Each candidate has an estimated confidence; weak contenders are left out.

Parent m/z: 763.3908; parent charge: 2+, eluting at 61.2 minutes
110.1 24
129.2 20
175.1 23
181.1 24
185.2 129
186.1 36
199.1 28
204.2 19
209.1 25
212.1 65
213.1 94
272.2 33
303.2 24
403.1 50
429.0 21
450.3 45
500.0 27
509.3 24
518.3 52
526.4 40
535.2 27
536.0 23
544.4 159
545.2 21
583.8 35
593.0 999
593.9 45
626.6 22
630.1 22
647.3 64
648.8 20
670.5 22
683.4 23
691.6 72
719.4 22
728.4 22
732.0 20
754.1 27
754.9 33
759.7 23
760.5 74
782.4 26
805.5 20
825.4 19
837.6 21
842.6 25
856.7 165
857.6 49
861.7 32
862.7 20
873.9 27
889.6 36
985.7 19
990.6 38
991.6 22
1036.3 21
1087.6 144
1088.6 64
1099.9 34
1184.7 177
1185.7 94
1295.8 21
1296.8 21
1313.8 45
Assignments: 175.1 [y1] | 403.1 [y3] | 647.3 [y5] | 760.5 [y6] | 889.6 [y7] | 1087.6 [y9] | 544.4 [y9++] | 1184.7 [y10] | 593.0 [y10++] | 1313.8 [y11] | 213.1 [b2] | 1295.8 [y11-H2O] | 861.7 [b8-H2O] | 185.2 [a2] | 862.7 [b8-H2O isotope] | 1088.6 [y9 isotope] | 1185.7 [y10 isotope]
Call: LVEPPTELEDVER - very strong
Monoisotopic mass: 1524.7672 Da; Explained intensity: 60%; Cleavages seen: 8 of 12; From protein: Uncharacterized protein (TGME49_253140, S8F7L6); Location: 671-683; Order not shown by the fragments: L1-V2, P5-T6, E9-D10, V11-E12

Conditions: Sample species: Toxoplasma gondii. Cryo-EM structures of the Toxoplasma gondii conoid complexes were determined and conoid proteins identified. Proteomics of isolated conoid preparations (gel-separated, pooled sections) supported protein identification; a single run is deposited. Proteolysis was carried out with trypsin. Measurements were performed with Orbitrap Eclipse as the instrument. Fragment tolerance: 0.5 m/z.